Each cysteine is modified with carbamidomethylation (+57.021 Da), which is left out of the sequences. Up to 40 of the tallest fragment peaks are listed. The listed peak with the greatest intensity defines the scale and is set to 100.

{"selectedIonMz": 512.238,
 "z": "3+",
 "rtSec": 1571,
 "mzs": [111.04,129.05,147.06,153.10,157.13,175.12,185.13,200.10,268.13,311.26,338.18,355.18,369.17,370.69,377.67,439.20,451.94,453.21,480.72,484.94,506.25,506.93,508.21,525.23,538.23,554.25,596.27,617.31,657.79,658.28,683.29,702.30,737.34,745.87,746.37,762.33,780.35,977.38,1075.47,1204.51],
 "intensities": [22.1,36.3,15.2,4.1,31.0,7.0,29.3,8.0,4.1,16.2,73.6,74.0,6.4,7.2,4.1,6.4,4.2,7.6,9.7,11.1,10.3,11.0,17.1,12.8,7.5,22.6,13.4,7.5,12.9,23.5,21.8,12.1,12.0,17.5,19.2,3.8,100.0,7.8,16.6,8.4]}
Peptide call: LAQEDTPPETDYR (very strong, 99%)
PTMs: none | Calculated mass: 1533.6947 Da | Protein match: Ubiquitin carboxyl-terminal hydrolase 25 (USP25, Q9UHP3) | Organism: Homo sapiens | Neutral mass: 1533.692 Da | Order not shown by the fragments: L1-A2, Q3-T6
Peaks accounted for:
  175.12 y1
  338.18 y2
  453.21 y3
  554.25 y4
  683.29 y5
  780.35 y6
  439.20 y7++
  185.13 b2
  480.72 y8-H2O++
  1075.47 y9-H2O
  538.23 y9-H2O++
  1204.51 y10-H2O
  702.30 y12-H2O++
  737.34 b7-H2O
  157.13 a2
  200.10 int AQ

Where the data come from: The material is from Homo sapiens. Proteins were digested with trypsin. Precursor fragmentation: HCD.